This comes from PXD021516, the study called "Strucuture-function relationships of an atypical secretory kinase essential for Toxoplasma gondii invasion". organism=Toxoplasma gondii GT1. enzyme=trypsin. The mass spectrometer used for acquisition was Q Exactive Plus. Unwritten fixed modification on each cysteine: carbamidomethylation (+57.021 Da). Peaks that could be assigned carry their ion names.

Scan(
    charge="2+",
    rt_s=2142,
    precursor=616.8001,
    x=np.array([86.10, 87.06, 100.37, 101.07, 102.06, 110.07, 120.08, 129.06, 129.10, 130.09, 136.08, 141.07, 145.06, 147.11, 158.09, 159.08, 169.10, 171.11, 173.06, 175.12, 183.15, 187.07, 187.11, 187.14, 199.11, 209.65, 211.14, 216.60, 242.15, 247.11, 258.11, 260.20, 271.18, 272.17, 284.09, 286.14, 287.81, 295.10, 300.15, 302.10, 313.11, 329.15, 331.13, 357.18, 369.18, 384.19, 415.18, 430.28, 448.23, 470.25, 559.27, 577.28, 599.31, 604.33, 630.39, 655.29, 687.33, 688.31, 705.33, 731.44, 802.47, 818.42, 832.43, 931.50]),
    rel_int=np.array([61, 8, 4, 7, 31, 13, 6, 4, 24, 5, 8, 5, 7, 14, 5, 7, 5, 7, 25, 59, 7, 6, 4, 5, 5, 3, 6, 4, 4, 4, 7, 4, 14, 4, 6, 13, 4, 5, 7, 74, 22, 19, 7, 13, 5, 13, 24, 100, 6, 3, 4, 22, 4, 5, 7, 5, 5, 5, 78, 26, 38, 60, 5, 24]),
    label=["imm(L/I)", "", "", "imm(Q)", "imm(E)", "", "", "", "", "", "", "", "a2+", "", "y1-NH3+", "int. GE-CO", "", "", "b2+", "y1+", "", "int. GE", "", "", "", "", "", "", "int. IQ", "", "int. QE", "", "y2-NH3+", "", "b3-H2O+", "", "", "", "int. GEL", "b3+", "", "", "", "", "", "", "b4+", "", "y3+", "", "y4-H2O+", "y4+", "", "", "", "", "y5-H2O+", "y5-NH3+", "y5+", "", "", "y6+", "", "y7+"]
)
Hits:
1. DGELIQECIR | 0.99
Modified residues: only the fixed ones
Molecular formula: C50H85N15O19S
Theoretical neutral mass: 1231.5867 Da
Precursor error: -0.8 ppm
Explained intensity: 55%
Cleavages seen: 7 of 9
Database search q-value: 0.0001
Species: Toxoplasma gondii
Observed mass: 1231.586 Da
Looks chimeric with: ESNVATAVTALR, 2+, precursor 616.34. Ions: b3+ 331.13, y6+ 630.39, y7+ 731.44, y8+ 802.47